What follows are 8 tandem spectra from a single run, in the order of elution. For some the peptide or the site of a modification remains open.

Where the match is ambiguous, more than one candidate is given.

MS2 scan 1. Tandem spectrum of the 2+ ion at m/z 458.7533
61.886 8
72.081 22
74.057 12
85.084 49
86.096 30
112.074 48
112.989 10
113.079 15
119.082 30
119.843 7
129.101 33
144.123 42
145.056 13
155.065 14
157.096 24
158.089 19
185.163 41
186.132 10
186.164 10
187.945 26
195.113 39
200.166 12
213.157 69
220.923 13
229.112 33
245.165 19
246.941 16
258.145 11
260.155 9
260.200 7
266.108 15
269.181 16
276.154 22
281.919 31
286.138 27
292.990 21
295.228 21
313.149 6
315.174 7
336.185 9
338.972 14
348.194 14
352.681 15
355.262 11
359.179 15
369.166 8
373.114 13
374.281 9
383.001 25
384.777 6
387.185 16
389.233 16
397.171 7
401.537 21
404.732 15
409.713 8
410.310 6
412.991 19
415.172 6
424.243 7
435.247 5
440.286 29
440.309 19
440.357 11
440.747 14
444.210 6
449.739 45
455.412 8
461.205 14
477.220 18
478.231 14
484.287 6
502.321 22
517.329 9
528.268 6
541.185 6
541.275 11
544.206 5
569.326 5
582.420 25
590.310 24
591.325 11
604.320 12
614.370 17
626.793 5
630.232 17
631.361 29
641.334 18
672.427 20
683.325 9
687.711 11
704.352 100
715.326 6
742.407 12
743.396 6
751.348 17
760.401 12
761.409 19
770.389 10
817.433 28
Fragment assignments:
y2 +EK: 276.154
y3 +L: 389.233
y4 +L: 502.321
y5 +E: 631.361
y6 +E: 760.401
b2 +K[+27.9949]E: 286.138
b3 +E: 415.172
b4 +L: 528.268
b6 +LE: 770.389
b3-H2O: 397.171
a1: 129.101
a2: 258.145
a3: 387.185
parent-H2O++: 449.739
imm(L/I): 86.096
Peptide: K[+27.9949]EELLEK
Chance of being right: 0.45
Competing matches: [+27.9949]-KEELLEK (0.30)
Same sequence; the site is what is uncertain.

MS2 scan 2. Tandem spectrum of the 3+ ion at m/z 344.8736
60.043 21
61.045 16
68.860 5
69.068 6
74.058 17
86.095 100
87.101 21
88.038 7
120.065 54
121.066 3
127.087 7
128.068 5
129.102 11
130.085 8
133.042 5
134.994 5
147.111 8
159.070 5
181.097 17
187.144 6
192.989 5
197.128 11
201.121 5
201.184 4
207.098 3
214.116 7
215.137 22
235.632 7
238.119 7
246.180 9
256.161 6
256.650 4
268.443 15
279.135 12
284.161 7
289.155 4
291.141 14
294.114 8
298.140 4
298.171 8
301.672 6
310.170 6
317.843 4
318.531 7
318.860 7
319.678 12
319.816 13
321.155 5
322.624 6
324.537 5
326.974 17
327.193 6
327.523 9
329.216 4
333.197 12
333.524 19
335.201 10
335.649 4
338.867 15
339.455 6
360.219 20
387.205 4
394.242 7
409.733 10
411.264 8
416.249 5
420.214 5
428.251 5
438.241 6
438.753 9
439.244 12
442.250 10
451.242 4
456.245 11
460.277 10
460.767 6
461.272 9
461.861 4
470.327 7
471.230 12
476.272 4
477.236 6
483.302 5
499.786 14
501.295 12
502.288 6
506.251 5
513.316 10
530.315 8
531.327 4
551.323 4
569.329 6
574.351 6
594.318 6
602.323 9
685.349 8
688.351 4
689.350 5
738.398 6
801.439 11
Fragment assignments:
y1 +K: 147.111
y1++: 74.058
y2 +V: 246.180
y3 +N: 360.219
y4 +K[+43.0058]: 531.327
y7++ +LSS: 409.733
b2 +IT: 215.137
b5 +LSS: 502.288
y1-H2O: 129.102
y1-NH3: 130.085
y6-NH3: 688.351
y7-NH3: 801.439
b2-H2O: 197.128
a2: 187.144
parent-H2O+++: 338.867
imm(S): 60.043
imm(L/I): 86.095
Peptide: ITLSSK[+43.0058]NVK
Chance of being right: 0.55

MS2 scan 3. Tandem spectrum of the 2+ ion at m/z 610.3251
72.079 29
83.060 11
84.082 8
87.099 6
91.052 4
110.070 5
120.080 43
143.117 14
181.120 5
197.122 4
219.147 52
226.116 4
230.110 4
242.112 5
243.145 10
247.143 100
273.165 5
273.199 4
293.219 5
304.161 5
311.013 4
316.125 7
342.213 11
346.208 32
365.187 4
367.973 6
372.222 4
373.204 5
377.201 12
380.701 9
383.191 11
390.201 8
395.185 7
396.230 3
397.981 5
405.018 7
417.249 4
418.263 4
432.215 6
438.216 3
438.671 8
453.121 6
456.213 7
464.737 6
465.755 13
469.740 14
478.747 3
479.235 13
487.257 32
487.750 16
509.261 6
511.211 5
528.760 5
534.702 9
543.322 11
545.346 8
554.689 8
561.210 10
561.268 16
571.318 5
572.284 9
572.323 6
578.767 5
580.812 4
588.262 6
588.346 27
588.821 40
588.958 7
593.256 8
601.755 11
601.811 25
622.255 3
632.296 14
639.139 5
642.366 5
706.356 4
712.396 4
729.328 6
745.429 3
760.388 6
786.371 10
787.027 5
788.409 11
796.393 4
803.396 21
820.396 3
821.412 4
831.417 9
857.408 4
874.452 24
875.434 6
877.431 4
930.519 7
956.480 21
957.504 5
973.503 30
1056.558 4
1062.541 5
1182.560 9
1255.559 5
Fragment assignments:
y2 +ER: 304.161
y3 +Q: 432.215
y4 +E: 561.268
y5 +A: 632.296
y6 +K[+43.0058]: 803.396
y7 +A: 874.452
y8 +V: 973.503
y8++: 487.257
b2 +FV: 247.143
b3 +V: 346.208
b4 +A: 417.249
b5 +K[+43.0058]: 588.346
y6-NH3: 786.371
y7-NH3: 857.408
y8-NH3: 956.480
y8-NH3++: 478.747
b5-NH3: 571.318
b6-NH3: 642.366
a2: 219.147
parent-NH3++: 601.811
int(AK[+43.0058]): 243.145
int(VAK[+43.0058]): 342.213
imm(V): 72.079
imm(F): 120.080
Peptide: FVVAK[+43.0058]AEQER
Chance of being right: 0.90

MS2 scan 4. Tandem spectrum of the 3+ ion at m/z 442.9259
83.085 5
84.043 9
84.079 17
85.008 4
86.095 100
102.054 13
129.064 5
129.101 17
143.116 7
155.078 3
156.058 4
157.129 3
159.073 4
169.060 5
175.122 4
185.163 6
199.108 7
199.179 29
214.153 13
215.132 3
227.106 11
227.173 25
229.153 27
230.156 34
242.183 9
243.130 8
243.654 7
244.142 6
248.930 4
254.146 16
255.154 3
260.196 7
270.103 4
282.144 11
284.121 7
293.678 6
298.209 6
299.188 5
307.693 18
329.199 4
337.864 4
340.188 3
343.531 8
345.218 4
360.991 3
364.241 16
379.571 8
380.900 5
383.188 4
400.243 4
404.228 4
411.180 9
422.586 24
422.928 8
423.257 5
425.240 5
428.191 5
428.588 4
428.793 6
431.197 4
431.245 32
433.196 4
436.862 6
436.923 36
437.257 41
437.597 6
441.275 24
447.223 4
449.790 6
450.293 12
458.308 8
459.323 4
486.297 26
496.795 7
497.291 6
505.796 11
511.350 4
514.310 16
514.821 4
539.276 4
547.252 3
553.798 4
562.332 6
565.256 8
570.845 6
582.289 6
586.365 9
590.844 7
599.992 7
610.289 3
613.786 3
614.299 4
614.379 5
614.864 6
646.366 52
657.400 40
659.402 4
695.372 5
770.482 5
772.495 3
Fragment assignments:
y2 +LK: 260.196
y4 +PE: 486.297
y4++: 243.654
y5 +K: 614.379
y5++: 307.693
y6++ +L: 364.241
y7++ +K[+43.0058]: 449.790
y8++ +E: 514.310
y9++ +L: 570.845
b10++: 590.844
y1-H2O: 129.101
y5-NH3++: 299.188
y7-NH3++: 441.275
y8-NH3++: 505.796
y9-NH3++: 562.332
b2-H2O: 169.060
b3-H2O: 282.144
b4-H2O: 411.180
b5-H2O: 582.289
b6-H2O: 695.372
a1: 102.054
parent-H2O+++: 436.923
parent-NH3+++: 437.257
int(PEL): 340.188
imm(L/I): 86.095
Peptide: EGLEK[+43.0058]LKPELK
Chance of being right: 0.55
Competing matches: EGLEKLK[+43.0058]PELK (0.35)
Same sequence; the site is what is uncertain.

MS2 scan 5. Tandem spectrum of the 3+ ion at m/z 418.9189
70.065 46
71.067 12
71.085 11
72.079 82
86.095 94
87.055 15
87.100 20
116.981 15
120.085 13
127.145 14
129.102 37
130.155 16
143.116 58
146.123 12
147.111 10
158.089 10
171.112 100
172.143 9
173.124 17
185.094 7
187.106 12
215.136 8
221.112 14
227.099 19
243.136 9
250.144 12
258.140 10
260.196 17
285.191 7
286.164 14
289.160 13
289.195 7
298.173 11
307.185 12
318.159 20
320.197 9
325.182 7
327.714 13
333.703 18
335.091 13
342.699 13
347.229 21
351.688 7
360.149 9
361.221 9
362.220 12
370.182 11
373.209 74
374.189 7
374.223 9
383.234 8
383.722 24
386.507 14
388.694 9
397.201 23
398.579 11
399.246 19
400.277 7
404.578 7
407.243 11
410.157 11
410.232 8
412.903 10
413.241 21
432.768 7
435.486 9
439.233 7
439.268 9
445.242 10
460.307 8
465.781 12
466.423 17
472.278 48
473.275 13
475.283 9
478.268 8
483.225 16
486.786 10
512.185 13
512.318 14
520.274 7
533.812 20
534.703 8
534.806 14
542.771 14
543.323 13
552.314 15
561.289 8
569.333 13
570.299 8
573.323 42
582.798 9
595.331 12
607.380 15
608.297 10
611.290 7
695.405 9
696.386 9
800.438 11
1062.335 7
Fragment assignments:
y1 +K: 147.111
y3 +PE: 373.209
y3++: 187.106
y4 +V: 472.278
y5 +T: 573.323
y7 +NL: 800.438
b2 +AV: 171.112
b5 +IK[+43.0058]N: 569.333
y1-H2O: 129.102
y2-H2O: 258.140
y9-H2O++: 533.812
b5-NH3: 552.314
b7-H2O++: 383.234
b7-NH3++: 383.722
b8-H2O++: 432.768
a2: 143.116
parent-H2O+++: 412.903
parent-NH3+++: 413.241
int(LT): 215.136
int(PE): 227.099
int(IK[+43.0058]): 285.191
int(TVP): 298.173
int(IK[+43.0058]NL): 512.318
imm(P): 70.065
imm(V): 72.079
imm(L/I): 86.095
imm(N): 87.055
imm(L/I) iso1: 87.100
Peptide: AVIK[+43.0058]NLTVPEK
Chance of being right: 0.90

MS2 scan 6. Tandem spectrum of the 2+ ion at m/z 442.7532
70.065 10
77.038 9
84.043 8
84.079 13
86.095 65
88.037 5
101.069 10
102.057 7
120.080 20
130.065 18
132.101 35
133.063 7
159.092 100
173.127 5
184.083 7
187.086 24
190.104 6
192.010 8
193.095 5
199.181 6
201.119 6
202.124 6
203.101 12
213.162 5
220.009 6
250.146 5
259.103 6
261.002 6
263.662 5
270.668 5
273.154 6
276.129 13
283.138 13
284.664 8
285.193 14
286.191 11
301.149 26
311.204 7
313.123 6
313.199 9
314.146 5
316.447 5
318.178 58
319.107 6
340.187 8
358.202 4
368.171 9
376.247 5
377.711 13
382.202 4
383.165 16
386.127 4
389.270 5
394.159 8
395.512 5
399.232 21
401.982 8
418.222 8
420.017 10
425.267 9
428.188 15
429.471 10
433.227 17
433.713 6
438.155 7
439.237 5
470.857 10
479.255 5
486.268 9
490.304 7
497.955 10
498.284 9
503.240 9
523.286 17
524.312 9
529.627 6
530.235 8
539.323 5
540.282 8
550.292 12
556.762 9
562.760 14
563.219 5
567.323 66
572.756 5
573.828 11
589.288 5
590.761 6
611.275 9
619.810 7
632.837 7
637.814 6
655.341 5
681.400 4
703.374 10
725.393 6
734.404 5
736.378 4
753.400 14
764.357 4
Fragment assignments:
y1 +L: 132.101
y2 +W: 318.178
y4 +PA: 486.268
b2 +LK[+43.0058]: 285.193
b3 +N: 399.232
b5 +PA: 567.323
b6 +W: 753.400
b3-NH3: 382.202
b4-NH3: 479.255
b5-NH3: 550.292
b6-NH3: 736.378
a5: 539.323
int(NPA): 283.138
imm(P): 70.065
imm(L/I): 86.095
imm(W): 159.092
Peptide: LK[+43.0058]NPAWL
Chance of being right: 0.45
Competing matches: [+43.0058]-LKNPAWL (0.40)
Same sequence; the site is what is uncertain.

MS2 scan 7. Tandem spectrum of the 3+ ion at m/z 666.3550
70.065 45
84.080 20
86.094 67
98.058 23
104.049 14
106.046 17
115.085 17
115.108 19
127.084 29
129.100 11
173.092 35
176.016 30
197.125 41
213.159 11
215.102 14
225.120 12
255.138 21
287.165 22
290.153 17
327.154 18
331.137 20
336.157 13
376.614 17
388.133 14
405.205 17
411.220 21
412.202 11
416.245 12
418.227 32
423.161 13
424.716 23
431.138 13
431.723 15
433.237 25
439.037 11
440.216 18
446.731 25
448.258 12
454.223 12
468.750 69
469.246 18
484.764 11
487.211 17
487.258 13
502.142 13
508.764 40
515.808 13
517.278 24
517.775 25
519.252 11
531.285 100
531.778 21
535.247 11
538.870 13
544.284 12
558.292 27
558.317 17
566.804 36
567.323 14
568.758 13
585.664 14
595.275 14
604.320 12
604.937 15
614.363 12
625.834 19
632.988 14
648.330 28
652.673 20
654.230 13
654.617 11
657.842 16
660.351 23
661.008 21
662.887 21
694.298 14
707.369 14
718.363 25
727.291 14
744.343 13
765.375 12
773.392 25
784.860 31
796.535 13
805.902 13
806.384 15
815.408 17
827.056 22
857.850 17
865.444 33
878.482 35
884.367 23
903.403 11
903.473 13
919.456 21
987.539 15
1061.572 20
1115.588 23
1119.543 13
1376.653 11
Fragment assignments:
y4: 418.227
y6 +SV: 604.320
y7 +N: 718.363
y8 +F: 865.444
y10 +PV: 1061.572
y10++: 531.285
b6++: 327.154
b8++ +LG: 412.202
b9++ +L: 468.750
b10++ +P: 517.278
b11++ +V: 566.804
y8-NH3++: 424.716
b8-NH3: 806.384
b9-NH3: 919.456
b10-NH3++: 508.764
b11-NH3: 1115.588
b11-NH3++: 558.292
parent-H2O+++: 660.351
imm(P): 70.065
imm(K-NH3): 84.080
imm(L/I): 86.094
b10++ iso1: 517.775
Peptide: K[+43.0058]GGTEHLGLPVFNSVAEAK
Chance of being right: 0.25
Competing matches: [+43.0058]-KGGTEHLGLPVFNSVAEAK (0.05)
Same sequence; the site is what is uncertain.

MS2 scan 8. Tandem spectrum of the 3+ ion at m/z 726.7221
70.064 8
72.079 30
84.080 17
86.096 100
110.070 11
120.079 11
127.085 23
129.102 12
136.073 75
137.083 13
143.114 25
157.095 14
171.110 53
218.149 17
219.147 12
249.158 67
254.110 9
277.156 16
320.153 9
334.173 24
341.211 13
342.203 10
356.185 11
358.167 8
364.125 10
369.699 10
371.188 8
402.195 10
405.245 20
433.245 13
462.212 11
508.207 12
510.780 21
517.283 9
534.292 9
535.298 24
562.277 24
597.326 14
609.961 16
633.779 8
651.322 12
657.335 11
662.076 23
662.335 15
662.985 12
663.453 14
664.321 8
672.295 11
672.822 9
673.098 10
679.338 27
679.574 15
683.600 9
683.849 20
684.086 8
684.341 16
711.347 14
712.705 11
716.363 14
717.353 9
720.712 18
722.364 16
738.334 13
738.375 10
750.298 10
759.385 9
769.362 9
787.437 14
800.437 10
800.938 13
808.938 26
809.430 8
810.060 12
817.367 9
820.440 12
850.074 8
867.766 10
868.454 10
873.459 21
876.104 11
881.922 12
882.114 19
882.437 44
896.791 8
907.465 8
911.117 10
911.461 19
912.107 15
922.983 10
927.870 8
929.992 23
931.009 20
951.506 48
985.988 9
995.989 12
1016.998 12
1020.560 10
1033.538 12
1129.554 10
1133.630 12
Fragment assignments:
y5: 535.298
y8 +GGK[+43.0058]: 820.440
y9 +S: 907.465
y10 +L: 1020.560
y10++: 510.780
y11 +I: 1133.630
y16++: 808.938
y17++ +E: 873.459
y18++ +V: 922.983
y19++ +G: 951.506
b2 +LY: 277.156
b3 +G: 334.173
b4 +V: 433.245
b5 +E: 562.277
y1-H2O: 129.102
y16-NH3++: 800.437
a2: 249.158
a4: 405.245
a5: 534.292
parent-H2O+++: 720.712
int(PVESAI): 597.326
imm(P): 70.064
imm(V): 72.079
imm(K-NH3): 84.080
imm(L/I): 86.096
imm(H): 110.070
imm(Y): 136.073
y16-NH3++ iso1: 800.938
Peptide: LYGVEPVESAILSGGK[+43.0058]PGPHK
Chance of being right: 0.35

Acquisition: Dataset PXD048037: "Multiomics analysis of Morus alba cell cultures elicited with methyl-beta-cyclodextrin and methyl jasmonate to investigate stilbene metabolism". The sample was obtained from Morus alba. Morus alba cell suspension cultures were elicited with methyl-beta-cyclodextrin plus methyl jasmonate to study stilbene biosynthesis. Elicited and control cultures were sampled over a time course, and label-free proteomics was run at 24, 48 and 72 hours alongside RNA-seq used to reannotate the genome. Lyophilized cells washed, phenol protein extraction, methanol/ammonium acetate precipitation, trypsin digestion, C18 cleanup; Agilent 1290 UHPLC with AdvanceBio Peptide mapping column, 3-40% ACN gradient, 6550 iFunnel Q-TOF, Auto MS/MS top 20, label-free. Sample conditions: material: suspension culture cells; extract: total protein, phenol extraction, tryptic digest. Proteins were proteolysed with trypsin. How were the spectra acquired? On 6550 iFunnel Q-TOF LC/MS, using CID.